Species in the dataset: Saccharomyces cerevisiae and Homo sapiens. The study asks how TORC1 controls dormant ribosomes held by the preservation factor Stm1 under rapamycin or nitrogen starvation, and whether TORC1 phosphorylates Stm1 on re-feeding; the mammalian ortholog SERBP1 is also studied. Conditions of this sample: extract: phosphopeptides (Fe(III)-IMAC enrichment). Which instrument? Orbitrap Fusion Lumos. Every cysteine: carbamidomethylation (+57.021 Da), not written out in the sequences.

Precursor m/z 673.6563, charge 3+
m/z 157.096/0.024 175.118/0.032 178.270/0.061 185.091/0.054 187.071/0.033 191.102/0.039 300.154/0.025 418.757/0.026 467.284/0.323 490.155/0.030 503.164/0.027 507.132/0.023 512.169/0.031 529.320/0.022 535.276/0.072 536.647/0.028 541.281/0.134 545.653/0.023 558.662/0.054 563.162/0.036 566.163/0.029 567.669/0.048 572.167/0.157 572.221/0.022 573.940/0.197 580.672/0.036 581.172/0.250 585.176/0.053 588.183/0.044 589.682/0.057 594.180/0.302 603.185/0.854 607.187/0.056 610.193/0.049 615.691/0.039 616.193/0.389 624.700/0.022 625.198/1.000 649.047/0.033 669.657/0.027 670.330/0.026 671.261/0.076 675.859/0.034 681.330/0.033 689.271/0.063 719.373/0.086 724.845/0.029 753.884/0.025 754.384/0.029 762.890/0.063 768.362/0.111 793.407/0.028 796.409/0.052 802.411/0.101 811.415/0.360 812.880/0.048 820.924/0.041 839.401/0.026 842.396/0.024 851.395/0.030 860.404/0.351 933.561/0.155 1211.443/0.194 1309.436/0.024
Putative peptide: ADIPSSSSSSS[Phospho]PPPLPTRR
ID confidence: about even
Not ruled out: ADIPSSSS[Phospho]SSSPPPLPTRR, less likely; ADIPSSSSS[Phospho]SSPPPLPTRR, less likely; ADIPSSSSSS[Phospho]SPPPLPTRR, less likely
Assignments for the leading candidate: y1 +R 175.118, y4 +PTR 529.320, y7 2+ +PPL 418.757, y8 +P 933.561, y8 2+ 467.284, y12 2+ 681.330, y13 2+ +S 724.845, y14 2+ +S 768.362, y16 2+ +PS 860.404, y16 3+ 573.940, b2 +AD 187.071, b3 +I 300.154, y13-H3PO4 2+ 675.859, y14-H3PO4 2+ 719.373, y15-H3PO4 2+ 762.890, y16-H3PO4 2+ 811.415, y16-H2O 2+ 851.395